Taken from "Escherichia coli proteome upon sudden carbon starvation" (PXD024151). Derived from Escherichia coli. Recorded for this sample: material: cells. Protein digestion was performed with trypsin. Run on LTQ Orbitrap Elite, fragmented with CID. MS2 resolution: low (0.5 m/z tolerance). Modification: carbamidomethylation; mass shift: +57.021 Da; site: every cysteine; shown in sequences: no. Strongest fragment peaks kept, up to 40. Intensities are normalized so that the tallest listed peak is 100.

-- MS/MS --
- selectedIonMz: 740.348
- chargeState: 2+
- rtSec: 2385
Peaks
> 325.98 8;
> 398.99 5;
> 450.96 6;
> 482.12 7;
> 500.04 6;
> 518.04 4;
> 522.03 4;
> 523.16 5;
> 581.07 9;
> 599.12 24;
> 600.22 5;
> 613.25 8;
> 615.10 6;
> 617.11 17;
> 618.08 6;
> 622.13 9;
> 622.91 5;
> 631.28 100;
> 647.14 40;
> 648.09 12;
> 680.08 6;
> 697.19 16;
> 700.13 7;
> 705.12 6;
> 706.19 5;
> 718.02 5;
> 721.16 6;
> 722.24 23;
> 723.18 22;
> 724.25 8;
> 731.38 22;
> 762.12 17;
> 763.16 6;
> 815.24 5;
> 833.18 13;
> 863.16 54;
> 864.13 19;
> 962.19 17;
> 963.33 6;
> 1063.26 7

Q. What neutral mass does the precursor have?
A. A neutral mass of 1478.681 Da follows from (m/z − 1.00728) × 2.

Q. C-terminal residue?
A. K (lysine).

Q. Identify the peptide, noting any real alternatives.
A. MSPTTVTDPM(+15.99)QQK, secure, 99%

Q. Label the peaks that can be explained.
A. 647.14: y5 | 762.12: y6 | 863.16: y7 | 962.19: y8 | 1063.26: y9 | 631.28: y11^2 | 518.04: b5 | 617.11: b6 | 718.02: b7 | 833.18: b8 | 523.16: y9-H2O^2 | 622.13: y11-H2O^2 | 398.99: b4-H2O | 500.04: b5-H2O | 599.12: b6-H2O | 700.13: b7-H2O | 815.24: b8-H2O | 731.38: precursor-H2O^2 | 600.22: b6-H2O isotope | 618.08: b6 isotope | 648.09: y5 isotope | 763.16: y6 isotope | 864.13: y7 isotope | 963.33: y8 isotope

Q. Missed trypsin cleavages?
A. The peptide contains none.